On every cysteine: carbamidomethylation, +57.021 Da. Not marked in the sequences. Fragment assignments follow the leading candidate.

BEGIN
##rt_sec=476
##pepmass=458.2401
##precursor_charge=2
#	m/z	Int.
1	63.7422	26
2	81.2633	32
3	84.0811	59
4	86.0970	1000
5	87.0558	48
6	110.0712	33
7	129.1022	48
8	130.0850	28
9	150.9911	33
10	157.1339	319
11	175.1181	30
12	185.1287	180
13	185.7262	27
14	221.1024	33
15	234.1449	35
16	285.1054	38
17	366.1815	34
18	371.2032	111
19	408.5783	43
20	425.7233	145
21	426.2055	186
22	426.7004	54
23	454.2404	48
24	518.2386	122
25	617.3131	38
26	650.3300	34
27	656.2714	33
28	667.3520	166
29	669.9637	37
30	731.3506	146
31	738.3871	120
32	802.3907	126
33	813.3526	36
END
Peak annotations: y2 +SK = 234.1449, y3 +H = 371.2032, y4 +M(ox) = 518.2386, y5 +V = 617.3131, y6 +N = 731.3506, y6++ = 366.1815, y7 +A = 802.3907, b2 +LA = 185.1287, y1-H2O = 129.1022, y1-NH3 = 130.0850, y4-CH4SO = 454.2404, y6-CH4SO = 667.3520, y7-CH4SO = 738.3871, a2 = 157.1339, immonium K-NH3 = 84.0811, immonium L/I = 86.0970, immonium N = 87.0558, immonium H = 110.0712
Best match: LANVM(ox)HSK - confident
Error: +1.4 ppm
Intensity explained: 77%
Cleavages seen: 6 of 7
Neutral mass: 914.466 Da

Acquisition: The material is from Mytilus edulis. Digestive gland mitochondria; Pro-Q Diamond phosphoprotein enrichment; short SDS-PAGE, in-gel reduction, alkylation, trypsin digestion, StageTip cleanup; nano-LC reversed phase ESI-MS/MS on Q Exactive Plus, label-free. Conditions of this sample: material: digestive gland mitochondria; extract: phosphoprotein enrichment; treatment: hypoxia-reoxygenation (10 min anoxia, 15 min reoxygenation). The proteins had been digested by trypsin.